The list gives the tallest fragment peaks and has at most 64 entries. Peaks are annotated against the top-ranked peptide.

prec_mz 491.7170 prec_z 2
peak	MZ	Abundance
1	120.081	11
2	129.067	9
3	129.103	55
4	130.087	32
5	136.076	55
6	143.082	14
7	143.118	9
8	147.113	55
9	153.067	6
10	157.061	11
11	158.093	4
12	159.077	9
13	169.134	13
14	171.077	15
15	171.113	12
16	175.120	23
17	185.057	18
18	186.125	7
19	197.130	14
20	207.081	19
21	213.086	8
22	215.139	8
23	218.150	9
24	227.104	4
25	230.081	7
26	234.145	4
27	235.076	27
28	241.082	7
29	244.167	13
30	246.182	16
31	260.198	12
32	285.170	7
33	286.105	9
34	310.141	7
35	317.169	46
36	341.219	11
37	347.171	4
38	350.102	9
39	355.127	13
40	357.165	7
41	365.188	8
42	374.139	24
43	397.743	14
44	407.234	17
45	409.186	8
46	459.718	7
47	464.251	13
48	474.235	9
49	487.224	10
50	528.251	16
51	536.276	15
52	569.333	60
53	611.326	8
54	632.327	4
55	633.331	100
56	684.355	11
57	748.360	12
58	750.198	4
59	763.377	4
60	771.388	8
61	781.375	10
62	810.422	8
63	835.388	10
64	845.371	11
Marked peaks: [(129.10, "y_1-H2O"), (130.09, "y_1-NH3"), (147.11, "y_1"), (171.08, "b_2-CH4SO"), (207.08, "a_2"), (235.08, "b_2"), (260.20, "y_2"), (285.17, "y_5-CH4SO²⁺"), (286.11, "b_3-CH4SO"), (317.17, "y_5²⁺"), (350.10, "b_3"), (374.14, "internal PEM(+15.99)"), (407.23, "y_3"), (459.72, "prec-CH4SO²⁺"), (487.22, "internal PEM(+15.99)I"), (536.28, "y_4"), (569.33, "y_5-CH4SO"), (633.33, "y_5"), (684.36, "y_6-CH4SO"), (748.36, "y_6"), (771.39, "y_7-CH4SO"), (835.39, "y_7")]
Assignment: M(+15.99)SDPEM(+15.99)IK
Reliability: very strong
Theoretical neutral mass: 981.4147 Da
Measured neutral mass: 981.419 Da
Order taken from the database: none

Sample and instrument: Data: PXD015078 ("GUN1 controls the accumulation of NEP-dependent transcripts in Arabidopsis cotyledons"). Source organism: Arabidopsis thaliana. Experimental condition: strain: Col-0; genotype: wild type; material: seedlings (cotyledons); treatment: none (no lincomycin); time: 6 days after sowing; extract: soluble protein fraction. The proteins were cleaved with trypsin. Acquired on Q Exactive.